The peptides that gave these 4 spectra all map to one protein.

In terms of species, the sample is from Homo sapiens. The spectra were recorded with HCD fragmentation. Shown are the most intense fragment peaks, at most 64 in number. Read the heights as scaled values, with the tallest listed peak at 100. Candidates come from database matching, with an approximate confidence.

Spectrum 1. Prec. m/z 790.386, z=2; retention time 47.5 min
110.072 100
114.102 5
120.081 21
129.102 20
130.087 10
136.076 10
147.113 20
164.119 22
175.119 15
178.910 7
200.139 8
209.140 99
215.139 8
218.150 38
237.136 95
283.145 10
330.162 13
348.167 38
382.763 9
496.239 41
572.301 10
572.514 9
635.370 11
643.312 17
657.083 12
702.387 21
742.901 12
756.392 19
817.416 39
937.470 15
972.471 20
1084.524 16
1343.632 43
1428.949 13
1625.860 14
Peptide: HVEEISELFYDAK - 0.99
Identified fragments: 110.072 is imm(H), 209.140 is a2, 237.136 is b2, 1343.632 is y11, 496.239 is y4, 348.167 is b6^2, 218.150 is y2, 120.081 is imm(F), 147.113 is y1, 129.102 is y1-H2O, 972.471 is y8, 756.392 is y6, 643.312 is y5, 1084.524 is b9, 937.470 is b8, 136.076 is imm(Y), 130.087 is y1-NH3, 200.139 is y2-H2O

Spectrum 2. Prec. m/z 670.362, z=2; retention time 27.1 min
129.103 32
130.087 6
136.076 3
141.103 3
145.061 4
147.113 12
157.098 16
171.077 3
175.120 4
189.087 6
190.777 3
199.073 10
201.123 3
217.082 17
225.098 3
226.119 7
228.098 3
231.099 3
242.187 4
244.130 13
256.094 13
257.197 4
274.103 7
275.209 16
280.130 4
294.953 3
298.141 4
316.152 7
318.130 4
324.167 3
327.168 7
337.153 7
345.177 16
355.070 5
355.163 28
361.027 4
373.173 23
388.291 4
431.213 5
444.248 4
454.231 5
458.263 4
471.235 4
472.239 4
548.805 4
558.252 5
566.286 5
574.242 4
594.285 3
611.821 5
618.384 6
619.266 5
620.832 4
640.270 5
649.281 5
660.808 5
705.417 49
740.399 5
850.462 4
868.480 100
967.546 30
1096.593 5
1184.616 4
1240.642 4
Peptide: VGSEVYSTEIKK - 0.99
Identified fragments: 868.480 is y7, 705.417 is y6, 129.103 is a2, 967.546 is y8, 355.163 is b4-H2O, 373.173 is b4, 217.082 is internal-SE, 345.177 is a4, 157.098 is b2, 275.209 is y2, 244.130 is b3, 256.094 is internal-GSE-H2O, 147.113 is y1, 199.073 is internal-SE-H2O, 274.103 is internal-GSE, 316.152 is internal-SEV, 226.119 is b3-H2O, 130.087 is y1-NH3, 618.384 is y5, 189.087 is internal-ST, 431.213 is internal-STEI, 454.231 is b5-H2O, 1096.593 is y9, 611.821 is y11-H2O^2, 388.291 is y3, 318.130 is internal-STE, 472.239 is b5, 444.248 is a5, 850.462 is y7-H2O, 298.141 is internal-SEV-H2O, 1240.642 is y11, 620.832 is y11^2, 242.187 is internal-IK, 548.805 is y9^2, 257.197 is y2-H2O, 145.061 is internal-GS, 136.076 is imm(Y), 231.099 is internal-TE, 171.077 is internal-ST-H2O

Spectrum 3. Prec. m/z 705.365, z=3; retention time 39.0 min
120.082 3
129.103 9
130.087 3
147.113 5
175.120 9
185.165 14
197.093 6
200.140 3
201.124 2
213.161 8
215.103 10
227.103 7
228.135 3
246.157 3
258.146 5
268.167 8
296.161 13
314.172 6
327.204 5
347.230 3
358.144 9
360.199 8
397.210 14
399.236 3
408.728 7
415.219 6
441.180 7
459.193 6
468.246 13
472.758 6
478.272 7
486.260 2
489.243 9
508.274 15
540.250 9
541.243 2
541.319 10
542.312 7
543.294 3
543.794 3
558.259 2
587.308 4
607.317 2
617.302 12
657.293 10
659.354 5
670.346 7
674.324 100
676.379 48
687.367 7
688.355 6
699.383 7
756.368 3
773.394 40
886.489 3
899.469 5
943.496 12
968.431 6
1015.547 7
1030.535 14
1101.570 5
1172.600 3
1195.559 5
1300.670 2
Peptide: LDESGLAKQAASGLVGQENAR - 0.99
Identified fragments: 674.324 is y6, 773.394 is y7, 1030.535 is y10, 617.302 is y5, 943.496 is y9, 657.293 is y6-NH3, 175.120 is y1, 489.243 is y4, 360.199 is y3, 258.146 is internal-SGL, 1101.570 is y11, 327.204 is internal-GLVG, 1172.600 is y12, 399.236 is internal-AKQA, 756.368 is y7-NH3, 886.489 is y8, 246.157 is y2, 1300.670 is y13, 201.124 is a2

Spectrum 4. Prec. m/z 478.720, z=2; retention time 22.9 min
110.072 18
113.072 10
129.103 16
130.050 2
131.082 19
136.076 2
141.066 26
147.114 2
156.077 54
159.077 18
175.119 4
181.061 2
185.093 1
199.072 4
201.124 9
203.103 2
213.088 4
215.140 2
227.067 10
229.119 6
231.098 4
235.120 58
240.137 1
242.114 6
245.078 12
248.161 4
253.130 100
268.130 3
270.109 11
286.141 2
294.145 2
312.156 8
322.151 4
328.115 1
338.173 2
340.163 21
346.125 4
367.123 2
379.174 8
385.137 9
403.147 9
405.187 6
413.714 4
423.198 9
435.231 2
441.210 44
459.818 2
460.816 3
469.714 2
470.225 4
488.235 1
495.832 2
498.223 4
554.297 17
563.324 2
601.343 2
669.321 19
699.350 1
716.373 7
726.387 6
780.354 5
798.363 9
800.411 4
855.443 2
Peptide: GTEDITSPH - 0.99
Identified fragments: 253.130 is y2, 235.120 is y2-H2O, 156.077 is y1, 441.210 is y4, 141.066 is b2-H2O, 340.163 is y3, 131.082 is a2, 669.321 is y6, 159.077 is b2, 110.072 is imm(H), 554.297 is y5, 245.078 is internal-ED, 270.109 is b3-H2O, 227.067 is internal-ED-H2O, 798.363 is y7, 423.198 is y4-H2O, 403.147 is b4, 201.124 is internal-DI-CO, 385.137 is b4-H2O, 229.119 is internal-DI, 780.354 is y7-H2O, 322.151 is y3-H2O, 498.223 is b5-H2O, 231.098 is internal-TE, 346.125 is internal-TED, 213.088 is internal-TE-H2O, 268.130 is internal-TSP-H2O, 203.103 is internal-TE-CO, 215.140 is internal-IT, 469.714 is precursor-H2O^2, 286.141 is internal-TSP, 185.093 is internal-SP, 328.115 is internal-TED-H2O

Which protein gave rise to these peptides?
RuvB-like 1 (RUVBL1, Q9Y265).

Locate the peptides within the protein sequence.
LDESGLAKQAASGLVGQENAR (26-46), VGSEVYSTEIKK (97-108), GTEDITSPH (340-348), HVEEISELFYDAK (429-441).

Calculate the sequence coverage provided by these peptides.
55 of 456 residues covered (12%).